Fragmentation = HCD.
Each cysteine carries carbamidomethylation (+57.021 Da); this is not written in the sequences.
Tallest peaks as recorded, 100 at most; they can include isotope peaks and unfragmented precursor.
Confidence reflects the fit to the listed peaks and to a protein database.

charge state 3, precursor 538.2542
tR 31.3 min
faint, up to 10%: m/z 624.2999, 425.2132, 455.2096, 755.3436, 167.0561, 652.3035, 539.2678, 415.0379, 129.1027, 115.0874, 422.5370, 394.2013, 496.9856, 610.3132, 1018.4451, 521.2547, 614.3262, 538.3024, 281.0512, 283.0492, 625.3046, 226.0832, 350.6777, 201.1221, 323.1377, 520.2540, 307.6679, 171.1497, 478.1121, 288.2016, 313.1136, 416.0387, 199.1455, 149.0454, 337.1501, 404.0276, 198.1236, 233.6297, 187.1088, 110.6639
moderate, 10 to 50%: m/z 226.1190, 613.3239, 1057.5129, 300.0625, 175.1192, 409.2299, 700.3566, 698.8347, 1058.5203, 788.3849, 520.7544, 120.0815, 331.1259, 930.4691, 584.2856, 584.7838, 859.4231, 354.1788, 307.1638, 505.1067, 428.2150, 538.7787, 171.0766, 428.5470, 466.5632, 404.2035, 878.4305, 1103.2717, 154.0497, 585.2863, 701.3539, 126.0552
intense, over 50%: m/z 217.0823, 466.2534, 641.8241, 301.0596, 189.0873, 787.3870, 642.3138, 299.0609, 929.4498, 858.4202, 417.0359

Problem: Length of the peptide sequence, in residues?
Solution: It contains 15 residues.

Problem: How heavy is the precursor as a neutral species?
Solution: 1611.741 Da, obtained as 3 × (m/z − 1.00728).

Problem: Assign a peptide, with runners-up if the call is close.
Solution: SENPQQAASSFGPHR, 99%

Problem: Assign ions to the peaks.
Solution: b2 = 217.08, y4 = 466.25, y12^2 = 641.82, a2 = 189.09, y7 = 787.39, y9 = 929.45, y8 = 858.42, internal-PQ = 226.12, y5 = 613.32, y10 = 1057.51, y1 = 175.12, y3 = 409.23, y6 = 700.36, y13^2 = 698.83, y10+i = 1058.52, y7+i = 788.38, y10-NH3^2 = 520.75, immonium F = 120.08, b3 = 331.13, y11-H2O^2 = 584.29, y11-H2O^2+i = 584.78, y8+i = 859.42, internal-PQQ = 354.18, y5^2 = 307.16, y12^3 = 428.22, y12^3+i = 428.55, y11-H2O^2+2i = 585.29, y6+i = 701.35, internal-PQQA = 425.21, b7 = 755.34, y7^2 = 394.20, y10-NH3^2+i = 521.25, y5+i = 614.33, y6^2 = 350.68, y10-H2O^2 = 520.25, y5^2+i = 307.67, b3-H2O = 313.11, internal-PQ-CO = 198.12, y4^2 = 233.63